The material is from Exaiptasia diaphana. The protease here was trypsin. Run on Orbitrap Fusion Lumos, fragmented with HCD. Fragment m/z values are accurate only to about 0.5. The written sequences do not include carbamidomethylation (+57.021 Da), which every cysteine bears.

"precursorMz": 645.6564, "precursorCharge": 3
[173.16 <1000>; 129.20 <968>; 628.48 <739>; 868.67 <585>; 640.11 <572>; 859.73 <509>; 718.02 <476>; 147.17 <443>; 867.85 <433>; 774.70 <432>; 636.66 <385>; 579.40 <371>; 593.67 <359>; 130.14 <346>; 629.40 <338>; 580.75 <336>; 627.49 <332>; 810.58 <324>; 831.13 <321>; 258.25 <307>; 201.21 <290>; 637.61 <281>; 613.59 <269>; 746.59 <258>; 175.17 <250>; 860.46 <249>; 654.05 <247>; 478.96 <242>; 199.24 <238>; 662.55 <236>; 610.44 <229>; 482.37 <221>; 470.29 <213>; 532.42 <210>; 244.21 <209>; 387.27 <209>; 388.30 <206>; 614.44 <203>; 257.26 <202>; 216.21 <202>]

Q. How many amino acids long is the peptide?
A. Residues: 16.

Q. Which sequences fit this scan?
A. SLDKDNHEETHQLLQK
Assignment confidence: 0.99

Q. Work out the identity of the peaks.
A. 173.16 a(2), 129.20 y(1)-H2O, 640.11 precursor-H2O 3+, 718.02 b(12) 2+, 147.17 y(1), 867.85 y(14) 2+ or y(7), 774.70 b(13) 2+, 579.40 y(14) 3+, 810.58 y(13) 2+ or b(7), 831.13 b(14) 2+, 201.21 b(2), 746.59 y(12) 2+, 654.05 b(11) 2+, 478.96 b(12) 3+, 470.29 b(8) 2+, 257.26 y(2)-H2O

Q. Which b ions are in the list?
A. b2, b8, b11, b12, b13 and b14.

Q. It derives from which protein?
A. Ras GTPase-activating-like protein IQGAP1 (A0A913Y8R9), residues 416 to 431 (not unique: other genes encoding it, 3).

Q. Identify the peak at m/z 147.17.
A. The ion y(1) gives the peak at m/z 147.17; it corresponds to the last residue (K), charge 1+.